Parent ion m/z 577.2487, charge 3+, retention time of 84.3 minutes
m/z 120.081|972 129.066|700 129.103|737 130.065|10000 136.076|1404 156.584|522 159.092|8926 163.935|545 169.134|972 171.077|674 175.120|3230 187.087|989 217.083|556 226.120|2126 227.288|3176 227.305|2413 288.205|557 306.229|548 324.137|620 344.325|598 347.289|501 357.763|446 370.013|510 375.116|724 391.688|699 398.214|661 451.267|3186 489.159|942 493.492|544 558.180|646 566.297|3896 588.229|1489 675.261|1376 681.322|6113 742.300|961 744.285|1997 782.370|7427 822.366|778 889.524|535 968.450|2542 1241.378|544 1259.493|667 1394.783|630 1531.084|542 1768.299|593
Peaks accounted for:
m/z 136.076: imm(Y)
m/z 159.092: imm(W)
m/z 169.134: a2
m/z 175.120: y1
m/z 217.083: internal TD
m/z 226.120: internal PQ
m/z 288.205: y2
m/z 375.116: internal PQC(mmts)
m/z 391.688: y6(2+)
m/z 451.267: y3
m/z 489.159: internal PQC(mmts)N
m/z 566.297: y4
m/z 588.229: b5
m/z 675.261: b6
m/z 681.322: y5
m/z 744.285: b7-H2O
m/z 782.370: y6
m/z 968.450: y7
Assignment: VPQC(mmts)NSSWTDDYIR
Conf.: 0.99
PTMs: methylthio (MMTS) blocking on C4
Formula: C73H108N20O25S2
Calculated monoisotopic mass: 1728.7236 Da
Cleavages seen: 9 of 13
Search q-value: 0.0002

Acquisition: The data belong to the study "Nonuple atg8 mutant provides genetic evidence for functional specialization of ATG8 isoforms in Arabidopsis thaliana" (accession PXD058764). The sample was obtained from Arabidopsis thaliana. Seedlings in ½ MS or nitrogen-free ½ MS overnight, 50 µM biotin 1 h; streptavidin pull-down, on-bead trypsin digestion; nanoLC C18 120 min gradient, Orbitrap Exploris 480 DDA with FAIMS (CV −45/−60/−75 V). Sample details: strain: Col-0; material: seedlings, 7-day-old; extract: streptavidin pull-down of biotinylated proteins, on-bead trypsin digest. Proteins were proteolysed with trypsin. Fragment spectra were generated by HCD and measured on Orbitrap Exploris 480.